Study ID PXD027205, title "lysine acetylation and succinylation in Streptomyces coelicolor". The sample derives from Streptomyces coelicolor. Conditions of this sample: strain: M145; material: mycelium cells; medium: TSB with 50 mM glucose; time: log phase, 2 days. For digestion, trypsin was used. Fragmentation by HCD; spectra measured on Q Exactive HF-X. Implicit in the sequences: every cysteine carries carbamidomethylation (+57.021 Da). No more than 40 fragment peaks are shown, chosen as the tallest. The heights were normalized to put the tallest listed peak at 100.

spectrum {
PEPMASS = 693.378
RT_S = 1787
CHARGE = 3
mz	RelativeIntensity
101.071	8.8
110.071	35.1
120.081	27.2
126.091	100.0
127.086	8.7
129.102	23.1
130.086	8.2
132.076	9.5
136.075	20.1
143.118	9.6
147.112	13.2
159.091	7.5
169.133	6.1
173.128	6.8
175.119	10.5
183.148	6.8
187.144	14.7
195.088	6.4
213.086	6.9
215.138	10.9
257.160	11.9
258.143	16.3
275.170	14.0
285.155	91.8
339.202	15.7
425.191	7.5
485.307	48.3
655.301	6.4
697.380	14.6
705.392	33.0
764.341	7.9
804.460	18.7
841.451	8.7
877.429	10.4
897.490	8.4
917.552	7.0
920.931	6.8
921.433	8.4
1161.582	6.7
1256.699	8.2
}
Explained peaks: y1 = 147.11, y2 = 275.17, y4 = 485.31, y6 = 705.39, y7 = 804.46, y8 = 917.55, y12 = 1256.70, y13 2+ = 697.38, y16 2+ = 897.49, b3 = 285.16, b11 = 1161.58, y1-H2O = 129.10, y1-NH3 = 130.09, y2-NH3 = 258.14, a3 = 257.16, internal-IT-CO = 187.14, internal-HG = 195.09, internal-IT = 215.14, internal-PIQ = 339.20, internal-TWH = 425.19, Q immonium = 101.07, H immonium = 110.07, K(ac)-NH3 immonium = 126.09, Y immonium = 136.08, K(ac) immonium = 143.12, W immonium = 159.09
Interpretation: GGK(+42.01)ITWHGPGQLVGYPIQK [near certain, 99%]
Formula: C97H148N26O25; Explained intensity: 81%; Cleavages seen: 9 of 18; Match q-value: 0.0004; From protein: Octanoyltransferase (lipB, Q8CK04); Position in protein: 74-92; Organism: Streptomyces coelicolor; Order not fixed by the main ion series: G1-K3, I4-W6, G8-Q11, G14-Y15, P16-I17